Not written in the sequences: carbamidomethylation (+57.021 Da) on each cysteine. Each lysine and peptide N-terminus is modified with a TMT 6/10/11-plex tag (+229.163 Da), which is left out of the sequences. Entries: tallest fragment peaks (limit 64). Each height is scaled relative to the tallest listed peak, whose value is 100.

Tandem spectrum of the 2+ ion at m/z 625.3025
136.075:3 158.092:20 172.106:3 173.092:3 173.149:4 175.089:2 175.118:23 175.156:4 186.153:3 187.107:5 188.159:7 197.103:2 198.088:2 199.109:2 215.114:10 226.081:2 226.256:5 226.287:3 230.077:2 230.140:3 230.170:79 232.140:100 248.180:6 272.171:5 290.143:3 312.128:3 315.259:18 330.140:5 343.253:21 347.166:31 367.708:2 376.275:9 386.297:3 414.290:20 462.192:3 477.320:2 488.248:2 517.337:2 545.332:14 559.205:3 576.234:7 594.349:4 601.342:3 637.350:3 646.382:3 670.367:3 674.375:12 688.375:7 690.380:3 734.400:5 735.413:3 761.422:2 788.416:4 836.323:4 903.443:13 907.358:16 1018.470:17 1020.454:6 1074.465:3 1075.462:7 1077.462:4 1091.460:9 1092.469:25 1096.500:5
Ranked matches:
  IAMENDDGR (prob. 99%)
Modifications: only the fixed ones
Precursor error: -5.4 ppm
Intensity explained: 71%
Backbone bonds with an ion: 8 of 8
Protein's organism: Homo sapiens
Observed mass: 1248.590 Da
Order not fixed by the main ion series: none
Fragment annotation:
136.075 3 none
158.092 20 y1-17
172.106 3 none
173.092 3 none
173.149 4 none
175.089 2 none
175.118 23 y1
175.156 4 none
186.153 3 none
187.107 5 none
188.159 7 none
197.103 2 none
198.088 2 none
199.109 2 none
215.114 10 y2-17
226.081 2 none
226.256 5 none
226.287 3 none
230.077 2 int. ND
230.140 3 none
230.170 79 tag ion
232.140 100 y2
248.180 6 none
272.171 5 none
290.143 3 none
312.128 3 none
315.259 18 a1
330.140 5 y3-17
343.253 21 b1
347.166 31 y3
367.708 2 none
376.275 9 none
386.297 3 a2
414.290 20 b2
462.192 3 y4
477.320 2 none
488.248 2 none
517.337 2 a3
545.332 14 b3
559.205 3 y5-17
576.234 7 y5
594.349 4 none
601.342 3 none
637.350 3 none
646.382 3 a4
670.367 3 none
674.375 12 b4
688.375 7 none
690.380 3 none
734.400 5 none
735.413 3 none
761.422 2 none
788.416 4 b5
836.323 4 y7
903.443 13 b6
907.358 16 y8
1018.470 17 b7
1020.454 6 none
1074.465 3 none
1075.462 7 none
1077.462 4 none
1091.460 9 none
1092.469 25 none
1096.500 5 none

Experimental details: Source species: Homo sapiens. Experimental condition: strain: SaOS-2; material: osteosarcoma cells; tmt mix: MST4 overexpression and empty vector control, three replicates each. Digested with trypsin. Mass spectrometer Orbitrap Fusion, fragmentation HCD.